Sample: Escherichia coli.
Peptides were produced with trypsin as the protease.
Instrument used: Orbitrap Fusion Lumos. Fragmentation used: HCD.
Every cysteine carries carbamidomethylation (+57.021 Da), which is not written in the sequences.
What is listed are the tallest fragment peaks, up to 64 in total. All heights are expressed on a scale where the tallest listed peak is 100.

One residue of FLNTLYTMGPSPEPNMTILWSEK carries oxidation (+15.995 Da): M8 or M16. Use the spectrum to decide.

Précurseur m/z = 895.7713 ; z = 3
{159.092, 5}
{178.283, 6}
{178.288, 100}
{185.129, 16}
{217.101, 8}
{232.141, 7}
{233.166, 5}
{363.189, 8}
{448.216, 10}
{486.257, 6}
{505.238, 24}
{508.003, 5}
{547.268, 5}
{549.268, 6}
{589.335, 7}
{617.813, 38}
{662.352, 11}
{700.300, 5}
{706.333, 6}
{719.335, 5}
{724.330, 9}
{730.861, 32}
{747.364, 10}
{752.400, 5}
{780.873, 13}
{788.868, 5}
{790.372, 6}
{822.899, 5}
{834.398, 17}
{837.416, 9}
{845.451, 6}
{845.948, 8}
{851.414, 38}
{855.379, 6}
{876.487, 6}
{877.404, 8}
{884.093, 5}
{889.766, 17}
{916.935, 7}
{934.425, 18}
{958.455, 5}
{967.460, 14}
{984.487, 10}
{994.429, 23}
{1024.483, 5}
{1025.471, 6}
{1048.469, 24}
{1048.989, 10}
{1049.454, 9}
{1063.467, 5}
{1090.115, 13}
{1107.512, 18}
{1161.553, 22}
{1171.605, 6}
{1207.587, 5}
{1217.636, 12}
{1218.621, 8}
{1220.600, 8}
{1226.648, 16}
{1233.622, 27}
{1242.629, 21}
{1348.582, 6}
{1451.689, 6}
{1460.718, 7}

It is on M16, making the peptide FLNTLYTMGPSPEPNM(+15.99)TILWSEK. Agreement with y10^2 at 617.813, y12^2 at 730.861 and y15^2 at 851.414 is found for M16 but not for M8.

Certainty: firm
Annotated peaks: 363.189 is y3 | 549.268 is y4 | 662.352 is y5 | 876.487 is y7 | 617.813 is y10^2 | 1460.718 is y12 | 730.861 is y12^2 | 822.899 is y14^2 | 851.414 is y15^2 | 916.935 is y16^2 | 967.460 is y17^2 | 1048.989 is y18^2 | 589.335 is b5 | 752.400 is b6 | 984.487 is b8 | 1451.689 is b13 | 958.455 is y17-18^2 | 1024.483 is b9-17 | 1207.587 is b11-18 | 233.166 is a2 | 889.766 is parent-18^3 | 159.092 is immonium W